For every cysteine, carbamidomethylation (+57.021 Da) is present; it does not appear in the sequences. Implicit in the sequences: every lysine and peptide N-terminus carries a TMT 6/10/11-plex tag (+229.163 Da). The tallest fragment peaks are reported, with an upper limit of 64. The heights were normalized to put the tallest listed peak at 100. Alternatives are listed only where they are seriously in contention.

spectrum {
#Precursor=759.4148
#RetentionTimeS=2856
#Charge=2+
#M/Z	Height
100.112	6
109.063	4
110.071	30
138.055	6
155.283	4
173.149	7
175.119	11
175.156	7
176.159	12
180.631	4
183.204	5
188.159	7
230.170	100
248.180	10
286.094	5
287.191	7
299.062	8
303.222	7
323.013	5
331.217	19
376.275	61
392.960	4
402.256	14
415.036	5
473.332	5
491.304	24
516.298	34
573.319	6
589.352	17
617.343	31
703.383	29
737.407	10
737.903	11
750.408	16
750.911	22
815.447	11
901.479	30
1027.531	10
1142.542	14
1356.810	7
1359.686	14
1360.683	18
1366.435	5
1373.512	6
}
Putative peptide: TANTPTPDDK, probability 0.99
Calculated mass: 1516.8139 Da | Precursor error: +0.8 ppm | Share of listed intensity explained: 66% | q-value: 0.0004 | Protein match: Carboxypeptidase N catalytic chain (CPN1, Q2KJ83) | Position in protein: 240-249 | Taxon: Bos taurus | Precursor neutral mass: 1516.815 Da | Order not fixed by the main ion series: P5-T6, P7-D8
Marked peaks:
tag ion	230.170
a1	303.222
b1	331.217
y1	376.275
b2	402.256
y2	491.304
b3	516.298
a4	589.352
b4	617.343
y4	703.383
precursor-18^2	750.408
precursor-17^2	750.911
b6	815.447
y6	901.479
b8	1027.531
b9	1142.542

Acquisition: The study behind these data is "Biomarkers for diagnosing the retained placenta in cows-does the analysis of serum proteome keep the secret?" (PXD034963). Organism of origin: Bos taurus. Experimental condition: material: serum; time: 12-24 h after calving; mixed groups: retained placenta and physiologic puerperium samples plus pooled internal standard. The peptides result from digestion with trypsin. Run on Q Exactive.